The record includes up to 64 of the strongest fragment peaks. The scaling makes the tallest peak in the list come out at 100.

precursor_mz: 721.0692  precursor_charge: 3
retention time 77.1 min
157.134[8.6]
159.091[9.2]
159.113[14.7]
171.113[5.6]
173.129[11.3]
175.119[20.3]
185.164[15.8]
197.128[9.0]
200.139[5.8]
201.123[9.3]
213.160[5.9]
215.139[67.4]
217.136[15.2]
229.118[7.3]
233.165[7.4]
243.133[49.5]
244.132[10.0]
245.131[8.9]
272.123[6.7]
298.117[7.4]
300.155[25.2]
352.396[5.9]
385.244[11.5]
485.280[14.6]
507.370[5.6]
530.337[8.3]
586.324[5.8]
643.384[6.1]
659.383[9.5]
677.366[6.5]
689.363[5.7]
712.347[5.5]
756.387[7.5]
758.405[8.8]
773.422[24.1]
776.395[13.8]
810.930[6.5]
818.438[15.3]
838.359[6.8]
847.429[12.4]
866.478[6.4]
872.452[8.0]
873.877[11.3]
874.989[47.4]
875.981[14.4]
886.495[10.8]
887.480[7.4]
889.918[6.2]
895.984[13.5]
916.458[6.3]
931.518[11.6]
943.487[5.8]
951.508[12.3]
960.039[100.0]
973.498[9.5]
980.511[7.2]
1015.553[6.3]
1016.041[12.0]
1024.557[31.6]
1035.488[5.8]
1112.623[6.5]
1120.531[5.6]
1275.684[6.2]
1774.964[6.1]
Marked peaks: 530.337 [y4] | 659.383 [y5] | 773.422 [y6] | 886.495 [y7] | 818.438 [y13++] | 874.989 [y14++] | 931.518 [y15++] | 960.039 [y16++] | 1024.557 [y17++] | 243.133 [b2] | 300.155 [b3] | 1112.623 [b10] | 1275.684 [b11] | 200.139 [y3-NH3++] | 756.387 [y6-NH3] | 866.478 [y14-NH3++] | 951.508 [y16-NH3++] | 1015.553 [y17-H2O++] | 1016.041 [y17-NH3++] | 215.139 [a2] | 171.113 [int(GI)] | 201.123 [int(VE-CO)] | 229.118 [int(VE)] | 385.244 [int(GIIT)]
Peptide candidates:
1) LEGIITRVETYLNENLRK, probability 99%
Modified residues: none
Molecular formula: C95H161N27O30
Calculated mass: 2160.1903 Da
Mass error: -2.1 ppm
Explained intensity: 58%
Bonds covered: 10 of 17
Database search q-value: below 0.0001
Protein match: Structural maintenance of chromosomes protein 3 (SMC3, Q9UQE7)
Taxon: Homo sapiens
Order not shown by the fragments: T6-T10, N15-K18

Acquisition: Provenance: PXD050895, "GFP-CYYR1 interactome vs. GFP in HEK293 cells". Organism: Homo sapiens. Sample details: strain: HEK293; material: cell lysate; extract: GFP-Trap affinity pull-down. Proteolysis: trypsin. Acquisition: HCD on Q Exactive HF-X.